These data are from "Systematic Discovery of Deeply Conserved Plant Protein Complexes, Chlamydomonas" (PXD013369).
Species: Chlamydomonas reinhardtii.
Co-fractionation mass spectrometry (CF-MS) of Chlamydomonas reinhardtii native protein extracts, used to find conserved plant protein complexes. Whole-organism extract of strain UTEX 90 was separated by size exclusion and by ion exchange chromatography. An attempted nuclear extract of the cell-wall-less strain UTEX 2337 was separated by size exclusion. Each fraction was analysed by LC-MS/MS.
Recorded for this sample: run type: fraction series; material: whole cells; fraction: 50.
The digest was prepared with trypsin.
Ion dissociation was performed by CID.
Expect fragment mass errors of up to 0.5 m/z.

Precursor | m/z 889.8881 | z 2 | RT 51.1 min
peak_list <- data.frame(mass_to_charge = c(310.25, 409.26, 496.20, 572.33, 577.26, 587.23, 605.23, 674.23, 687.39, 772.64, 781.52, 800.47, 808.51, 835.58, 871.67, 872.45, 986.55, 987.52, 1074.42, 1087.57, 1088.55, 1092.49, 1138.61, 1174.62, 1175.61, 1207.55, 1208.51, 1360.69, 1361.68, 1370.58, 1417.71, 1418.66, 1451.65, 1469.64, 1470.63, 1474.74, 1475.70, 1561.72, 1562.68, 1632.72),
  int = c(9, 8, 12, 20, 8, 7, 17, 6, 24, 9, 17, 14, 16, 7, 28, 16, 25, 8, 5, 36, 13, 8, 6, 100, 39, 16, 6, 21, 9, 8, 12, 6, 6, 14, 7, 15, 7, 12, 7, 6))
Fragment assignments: 310.25 (y2+ +YK), 409.26 (y3+ +V), 572.33 (y4+ +Y), 687.39 (y5+ +D), 800.47 (y6+ +L), 871.67 (y7+ +A), 986.55 (y8+ +D), 1087.57 (y9+ +T), 1174.62 (y10+ +S), 1360.69 (y11+ +W), 1417.71 (y12+ +G), 1474.74 (y13+ +G), 1561.72 (y14+ +S), 781.52 (y14++), 605.23 (b6+), 1092.49 (b11+), 1207.55 (b12+ +D), 1370.58 (b13+ +Y), 1469.64 (b14+ +V), 1632.72 (b15+ +Y), 772.64 (y14-H2O++), 587.23 (b6-H2O+), 674.23 (b7-H2O+), 1074.42 (b11-H2O+), 1451.65 (b14-H2O+), 577.26 (a6+), 987.52 (y8+ isotope), 1088.55 (y9+ isotope), 1175.61 (y10+ isotope), 1208.51 (b12+ isotope), 1361.68 (y11+ isotope), 1418.66 (y12+ isotope), 1470.63 (b14+ isotope), 1475.70 (y13+ isotope), 1562.68 (y14+ isotope)
Proposed peptide: GC[+57.0215]SGGWSTDALDYVYK (confidence 99%)
Modified residues: carbamidomethylation on C2; Elemental formula: C78H111N19O27S; Theoretical neutral mass: 1777.7618 Da; Precursor mass error: -0.1 ppm; Share of listed intensity explained: 91%; Cleavages seen: 14 of 15; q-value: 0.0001; Species: Chlamydomonas reinhardtii; Measured neutral mass: 1777.762 Da